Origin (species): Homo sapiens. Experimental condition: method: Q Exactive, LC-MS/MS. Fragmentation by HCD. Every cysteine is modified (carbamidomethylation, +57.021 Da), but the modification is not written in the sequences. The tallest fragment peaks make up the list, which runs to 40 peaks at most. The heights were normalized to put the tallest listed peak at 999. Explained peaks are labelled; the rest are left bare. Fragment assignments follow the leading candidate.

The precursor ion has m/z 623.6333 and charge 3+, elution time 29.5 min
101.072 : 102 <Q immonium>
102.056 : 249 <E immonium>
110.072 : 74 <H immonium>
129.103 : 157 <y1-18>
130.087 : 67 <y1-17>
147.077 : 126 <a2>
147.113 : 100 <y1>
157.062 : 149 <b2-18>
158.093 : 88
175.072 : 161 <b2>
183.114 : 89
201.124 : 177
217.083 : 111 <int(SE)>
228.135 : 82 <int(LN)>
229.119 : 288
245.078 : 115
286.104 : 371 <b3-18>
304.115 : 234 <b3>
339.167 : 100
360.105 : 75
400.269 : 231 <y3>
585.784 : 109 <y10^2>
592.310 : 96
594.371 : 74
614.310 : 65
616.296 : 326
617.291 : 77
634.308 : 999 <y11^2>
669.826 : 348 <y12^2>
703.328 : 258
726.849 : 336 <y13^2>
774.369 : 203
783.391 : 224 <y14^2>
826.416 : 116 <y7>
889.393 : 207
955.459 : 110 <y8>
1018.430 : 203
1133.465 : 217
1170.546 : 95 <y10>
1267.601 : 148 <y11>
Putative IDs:
#1 SSELNAPSQESDSHPRK [almost certain, 99%]
Modified residues: none | Precursor mass error: +6.4 ppm | Intensity explained: 64% | Bond coverage: 10 of 16 | Observed mass: 1867.878 Da | Residues whose order the peaks leave open: S8-Q9, S11-H14, P15-R16